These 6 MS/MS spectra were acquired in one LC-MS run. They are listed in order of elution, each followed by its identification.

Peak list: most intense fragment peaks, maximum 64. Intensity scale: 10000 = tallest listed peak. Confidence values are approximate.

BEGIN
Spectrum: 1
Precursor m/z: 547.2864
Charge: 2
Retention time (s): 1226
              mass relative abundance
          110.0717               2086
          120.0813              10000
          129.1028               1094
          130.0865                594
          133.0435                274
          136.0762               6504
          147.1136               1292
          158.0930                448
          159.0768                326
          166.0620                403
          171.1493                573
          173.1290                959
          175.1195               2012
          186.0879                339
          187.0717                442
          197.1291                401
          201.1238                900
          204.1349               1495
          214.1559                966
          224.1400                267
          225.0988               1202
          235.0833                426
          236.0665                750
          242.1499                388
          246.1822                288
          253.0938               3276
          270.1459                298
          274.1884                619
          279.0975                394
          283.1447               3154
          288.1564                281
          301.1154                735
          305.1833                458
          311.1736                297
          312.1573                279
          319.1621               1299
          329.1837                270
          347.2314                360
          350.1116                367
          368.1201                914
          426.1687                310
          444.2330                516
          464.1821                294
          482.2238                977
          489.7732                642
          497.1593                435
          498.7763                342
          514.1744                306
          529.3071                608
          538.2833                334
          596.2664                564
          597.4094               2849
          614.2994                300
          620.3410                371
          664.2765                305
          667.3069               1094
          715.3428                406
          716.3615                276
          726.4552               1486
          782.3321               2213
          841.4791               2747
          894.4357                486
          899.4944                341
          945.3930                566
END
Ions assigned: 175.12: y1 +R, 597.41: y5, 726.46: y6 +E, 841.48: y7 +D, 489.77: y8^2 +H, 253.09: b2 +DH, 368.12: b3 +D, 497.16: b4 +E, 158.09: y1-NH3, 235.08: b2-H2O, 350.11: b3-H2O, 225.10: a2, 538.28: precursor-H2O^2, 110.07: imm. H
Suggested sequence: DHDEPIVLR (confident, 99%)
Modifications: none | Chemical formula: C47H76N14O16 | Mass error: +1.7 ppm | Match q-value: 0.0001 | Organism: Homo sapiens
Looks chimeric with: FYDANYDGK, charge 2, m/z 546.74; its peaks: 147.11: y1, 204.13: y2, 319.16: y3, 426.17: b3, 482.22: y4, 596.27: y5, 667.31: y6, 782.33: y7, 945.39: y8

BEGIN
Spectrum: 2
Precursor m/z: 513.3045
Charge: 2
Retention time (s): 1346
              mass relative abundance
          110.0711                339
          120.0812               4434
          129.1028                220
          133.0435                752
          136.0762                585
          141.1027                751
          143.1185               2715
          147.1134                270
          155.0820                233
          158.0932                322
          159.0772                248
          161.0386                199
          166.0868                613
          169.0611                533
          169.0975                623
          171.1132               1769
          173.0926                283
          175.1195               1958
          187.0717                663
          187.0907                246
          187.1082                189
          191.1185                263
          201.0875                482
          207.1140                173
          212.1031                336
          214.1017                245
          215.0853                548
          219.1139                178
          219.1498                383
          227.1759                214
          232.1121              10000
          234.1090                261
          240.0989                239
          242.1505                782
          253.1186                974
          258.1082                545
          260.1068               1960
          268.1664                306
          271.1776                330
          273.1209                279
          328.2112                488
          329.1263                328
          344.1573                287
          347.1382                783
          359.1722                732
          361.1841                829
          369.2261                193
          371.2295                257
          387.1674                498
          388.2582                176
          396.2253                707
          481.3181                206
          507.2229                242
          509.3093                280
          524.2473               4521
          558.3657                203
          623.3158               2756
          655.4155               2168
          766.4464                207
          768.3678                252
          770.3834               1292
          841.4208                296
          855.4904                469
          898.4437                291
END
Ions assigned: 147.11: y1 +K, 388.26: y3 +QL, 558.37: y5 +GI, 655.42: y6 +P, 328.21: y6^2, 855.49: y8 +AE, 171.11: b2 +AV, 242.15: b3 +A, 129.10: y1-H2O, 371.23: y3-NH3, 766.45: y7-H2O, 143.12: a2
Suggested sequence: AVAEPGIQLK (confident, 99%)
Modifications: none | Chemical formula: C46H80N12O14 | Mass error: +2.7 ppm | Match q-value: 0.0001

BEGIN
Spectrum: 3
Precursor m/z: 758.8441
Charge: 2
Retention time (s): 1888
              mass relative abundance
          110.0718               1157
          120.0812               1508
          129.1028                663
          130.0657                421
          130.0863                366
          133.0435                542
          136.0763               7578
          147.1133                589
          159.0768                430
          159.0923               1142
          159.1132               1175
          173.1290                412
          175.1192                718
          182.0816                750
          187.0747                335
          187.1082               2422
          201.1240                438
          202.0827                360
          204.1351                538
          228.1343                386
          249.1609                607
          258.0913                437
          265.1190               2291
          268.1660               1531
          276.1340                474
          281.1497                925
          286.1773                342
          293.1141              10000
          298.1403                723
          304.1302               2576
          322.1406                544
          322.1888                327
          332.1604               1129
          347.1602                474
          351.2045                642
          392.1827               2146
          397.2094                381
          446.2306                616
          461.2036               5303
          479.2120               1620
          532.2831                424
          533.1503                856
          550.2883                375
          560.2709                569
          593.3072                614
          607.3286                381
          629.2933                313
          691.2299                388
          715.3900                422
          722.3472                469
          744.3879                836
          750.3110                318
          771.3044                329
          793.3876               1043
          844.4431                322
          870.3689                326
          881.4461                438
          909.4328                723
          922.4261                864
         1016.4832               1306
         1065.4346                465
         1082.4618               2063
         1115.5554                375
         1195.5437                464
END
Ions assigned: 147.11: y1 +K, 204.14: y2 +G, 351.20: y3 +F, 593.31: y5 +NQ, 722.35: y6 +E, 793.39: y7 +A, 922.43: y8 +E, 1082.46: y9 +C[+57.0215], 1195.54: y10 +I, 159.08: b2 +GT, 322.14: b3 +Y, 129.10: y1-H2O, 130.09: y1-NH3, 187.11: y2-NH3, 1065.43: y9-NH3, 304.13: b3-H2O, 120.08: imm. F, 133.04: imm. C(cam), 136.08: imm. Y
Suggested sequence: GTYIC[+57.0215]EAENQFGK (confident, 99%)
Modifications: carbamidomethylation on C5 | Chemical formula: C65H97N17O23S | Mass error: +4.8 ppm | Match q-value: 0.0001 | Organism: Homo sapiens

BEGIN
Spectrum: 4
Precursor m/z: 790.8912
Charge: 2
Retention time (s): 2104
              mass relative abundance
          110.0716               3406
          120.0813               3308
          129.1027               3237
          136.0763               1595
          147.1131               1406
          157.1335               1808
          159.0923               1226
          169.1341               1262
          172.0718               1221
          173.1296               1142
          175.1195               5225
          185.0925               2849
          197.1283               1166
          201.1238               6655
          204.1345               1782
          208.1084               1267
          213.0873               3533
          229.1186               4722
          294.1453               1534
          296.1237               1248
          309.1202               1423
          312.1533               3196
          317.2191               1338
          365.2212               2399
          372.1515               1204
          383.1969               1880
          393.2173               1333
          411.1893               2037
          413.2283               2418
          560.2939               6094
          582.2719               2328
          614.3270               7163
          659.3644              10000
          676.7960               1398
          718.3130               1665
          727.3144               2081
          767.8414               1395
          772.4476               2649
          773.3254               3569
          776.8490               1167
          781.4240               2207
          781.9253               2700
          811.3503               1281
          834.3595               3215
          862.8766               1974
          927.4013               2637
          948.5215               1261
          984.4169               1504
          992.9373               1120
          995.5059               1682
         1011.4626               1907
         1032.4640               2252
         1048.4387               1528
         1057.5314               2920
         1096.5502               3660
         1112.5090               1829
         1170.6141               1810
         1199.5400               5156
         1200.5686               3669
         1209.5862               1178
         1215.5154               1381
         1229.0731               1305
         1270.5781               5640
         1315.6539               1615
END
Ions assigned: 147.11: y1 +K, 204.13: y2 +G, 317.22: y3 +L, 995.51: y9, 1096.55: y10 +T, 372.15: b4, 129.10: y1-H2O, 136.08: imm. Y
Suggested sequence: EAGNITTDGYEILGK (probable, 90%)
Modifications: none | Chemical formula: C68H109N17O26 | Mass error: -3.2 ppm | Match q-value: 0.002 | Organism: Homo sapiens

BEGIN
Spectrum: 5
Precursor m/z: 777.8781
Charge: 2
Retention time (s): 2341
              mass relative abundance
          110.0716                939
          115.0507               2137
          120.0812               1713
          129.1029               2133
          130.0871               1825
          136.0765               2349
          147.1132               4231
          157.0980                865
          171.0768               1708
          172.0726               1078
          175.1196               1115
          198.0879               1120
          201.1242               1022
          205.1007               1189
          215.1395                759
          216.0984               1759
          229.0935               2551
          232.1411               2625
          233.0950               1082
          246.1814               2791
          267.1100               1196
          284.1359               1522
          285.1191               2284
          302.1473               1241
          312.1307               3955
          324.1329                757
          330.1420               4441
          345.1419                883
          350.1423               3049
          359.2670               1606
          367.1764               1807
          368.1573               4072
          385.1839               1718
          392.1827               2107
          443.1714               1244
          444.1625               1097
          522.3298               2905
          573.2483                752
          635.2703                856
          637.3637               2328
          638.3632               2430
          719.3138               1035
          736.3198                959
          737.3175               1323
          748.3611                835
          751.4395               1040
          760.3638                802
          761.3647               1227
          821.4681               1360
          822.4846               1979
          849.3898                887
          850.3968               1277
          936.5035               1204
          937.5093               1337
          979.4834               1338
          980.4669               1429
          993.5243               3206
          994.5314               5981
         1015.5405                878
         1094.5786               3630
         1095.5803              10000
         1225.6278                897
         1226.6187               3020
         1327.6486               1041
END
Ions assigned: 147.11: y1 +K, 246.18: y2 +V, 359.27: y3 +L, 522.33: y4 +Y, 637.36: y5 +D, 821.47: y7 +AI, 936.50: y8 +D, 993.52: y9 +G, 1094.58: y10 +T, 1225.63: y11 +M, 115.05: b2 +GG, 229.09: b3 +N, 330.14: b4 +T, 129.10: y1-H2O, 130.09: y1-NH3, 312.13: b4-H2O, 443.17: b5-H2O, 444.16: b5-NH3, 302.15: a4, 345.14: internal TGDA, 392.18: internal IDY, 136.08: imm. Y, 937.51: y8 isotope
Suggested sequence: GGNTMTGDAIDYLVK (confident, 99%)
Modifications: none | Chemical formula: C66H107N17O24S | Mass error: +1.3 ppm | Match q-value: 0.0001 | Organism: Homo sapiens

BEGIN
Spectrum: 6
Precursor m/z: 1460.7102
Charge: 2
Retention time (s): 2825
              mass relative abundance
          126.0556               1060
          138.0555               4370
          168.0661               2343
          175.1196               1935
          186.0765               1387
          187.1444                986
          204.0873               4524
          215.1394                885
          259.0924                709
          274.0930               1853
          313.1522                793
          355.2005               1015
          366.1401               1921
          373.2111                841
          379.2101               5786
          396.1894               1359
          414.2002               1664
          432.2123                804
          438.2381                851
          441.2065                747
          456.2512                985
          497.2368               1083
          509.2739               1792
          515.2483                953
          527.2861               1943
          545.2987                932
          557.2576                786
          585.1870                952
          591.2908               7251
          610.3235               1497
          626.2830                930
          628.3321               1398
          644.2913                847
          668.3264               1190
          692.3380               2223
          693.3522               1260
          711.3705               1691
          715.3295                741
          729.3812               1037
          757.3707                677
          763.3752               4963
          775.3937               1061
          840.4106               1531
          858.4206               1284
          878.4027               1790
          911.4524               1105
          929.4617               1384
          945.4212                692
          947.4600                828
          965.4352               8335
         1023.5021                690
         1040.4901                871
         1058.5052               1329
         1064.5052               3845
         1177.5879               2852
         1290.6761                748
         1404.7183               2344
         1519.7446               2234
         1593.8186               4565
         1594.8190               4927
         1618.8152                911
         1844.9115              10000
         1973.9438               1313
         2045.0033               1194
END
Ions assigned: 175.12: y1 +R, 379.21: y3 +GF, 591.29: y5 +PD, 692.34: y6 +T, 763.38: y7 +A, 878.40: y8 +D, 965.44: y9 +S, 1064.51: y10 +V, 1177.59: y11 +L, 1290.68: y12 +L, 1404.72: y13 +N, 1519.74: y14 +D, 1618.82: y15 +V, 1844.91: y17 +PE, 1973.94: y18 +E, 2045.00: y19 +A, 215.14: b2 +TI, 373.21: b4 +SA, 545.30: b6 +TA, 355.20: b4-H2O, 456.25: b5-H2O, 527.29: b6-H2O, 628.33: b7-H2O, 729.38: b8-H2O, 858.42: b9-H2O, 929.46: b10-H2O, 1058.51: b11-H2O, 187.14: a2, 668.33: internal PEVDNL
Suggested sequence: TISATATTEAEPEVDNLLVSDATPDGFR (confident, 99%)
Modifications: none | Chemical formula: C124H198N32O49 | Mass error: +2.5 ppm | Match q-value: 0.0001 | Organism: Homo sapiens

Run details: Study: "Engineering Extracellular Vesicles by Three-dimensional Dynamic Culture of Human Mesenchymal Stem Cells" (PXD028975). Biological source: Homo sapiens. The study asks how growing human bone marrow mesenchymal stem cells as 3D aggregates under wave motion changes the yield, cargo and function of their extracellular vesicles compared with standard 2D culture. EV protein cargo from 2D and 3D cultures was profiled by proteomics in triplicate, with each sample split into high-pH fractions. Recorded for this sample: strain: primary bone marrow mesenchymal stem cells; material: extracellular vesicles from conditioned medium; treatment: 3D dynamic aggregate culture; medium: alpha-MEM with 10% EV-depleted fetal bovine serum; extract: PEG precipitation, S-trap digest, high pH reversed-phase fractionation. The protein sample was treated with trypsin for digestion. MS instrument: Q Exactive HF.